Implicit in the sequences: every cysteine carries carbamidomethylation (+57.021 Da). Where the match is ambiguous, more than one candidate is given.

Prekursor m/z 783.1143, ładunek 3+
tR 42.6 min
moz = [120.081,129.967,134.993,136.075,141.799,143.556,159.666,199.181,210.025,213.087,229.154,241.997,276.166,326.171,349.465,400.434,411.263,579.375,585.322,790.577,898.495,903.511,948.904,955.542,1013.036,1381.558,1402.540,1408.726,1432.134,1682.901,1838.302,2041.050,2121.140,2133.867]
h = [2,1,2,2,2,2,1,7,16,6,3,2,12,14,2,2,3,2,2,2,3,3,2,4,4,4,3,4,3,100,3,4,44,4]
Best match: ILPDIIPILEEGLRSPLSDTR
Probability: 60%
Other possibilities: something else, probability 40%
Neutral mass: 2346.321 Da
Peak labels: 276.166 = y2 | 1682.901 = y15 | 898.495 = y16^2+ | 2121.140 = y19 | 199.181 = a2 | 213.087 = int. PD | 326.171 = int. LPD

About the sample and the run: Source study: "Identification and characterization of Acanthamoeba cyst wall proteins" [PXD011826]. The origin of the sample is Acanthamoeba castellanii str. Neff. Sample details: strain: Neff; material: purified mature cyst walls. Proteins were subjected to digestion with trypsin.